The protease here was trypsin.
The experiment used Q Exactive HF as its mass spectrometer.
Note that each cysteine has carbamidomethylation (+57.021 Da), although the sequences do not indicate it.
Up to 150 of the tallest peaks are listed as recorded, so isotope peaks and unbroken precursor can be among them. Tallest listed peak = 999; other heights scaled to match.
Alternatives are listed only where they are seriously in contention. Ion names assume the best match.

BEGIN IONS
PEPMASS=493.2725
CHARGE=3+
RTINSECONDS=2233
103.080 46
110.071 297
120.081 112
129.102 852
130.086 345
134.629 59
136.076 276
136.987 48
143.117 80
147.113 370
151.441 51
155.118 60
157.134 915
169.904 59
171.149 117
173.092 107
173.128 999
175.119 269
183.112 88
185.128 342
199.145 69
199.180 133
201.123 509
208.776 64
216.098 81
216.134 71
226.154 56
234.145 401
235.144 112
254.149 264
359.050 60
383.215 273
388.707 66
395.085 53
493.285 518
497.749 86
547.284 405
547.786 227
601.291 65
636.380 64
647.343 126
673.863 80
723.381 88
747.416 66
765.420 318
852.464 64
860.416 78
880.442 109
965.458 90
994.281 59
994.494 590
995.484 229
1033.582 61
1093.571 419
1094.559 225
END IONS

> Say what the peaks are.
- y1 +K, 147.113
- y2 +S, 234.145
- y5 +RFV, 636.380
- y6 +E, 765.420
- y6^2, 383.215
- y7 +D, 880.442
- y8 +N, 994.494
- y8^2, 497.749
- y9 +V, 1093.571
- y9^2, 547.284
- y11^2 +TV, 647.343
- b2 +LA, 185.128
- y1-H2O, 129.102
- y1-NH3, 130.086
- y2-H2O, 216.134
- y6-H2O, 747.416
- a2, 157.134
- int. VV-CO, 171.149
- int. AT, 173.092
- int. TV-CO, 173.128
- int. TV-H2O, 183.112
- int. VV, 199.145
- int. TV, 201.123
- imm. F, 120.081
- y9^2 iso1, 547.786

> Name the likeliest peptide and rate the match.
LATVVNDERFVSK
Assignment confidence: firm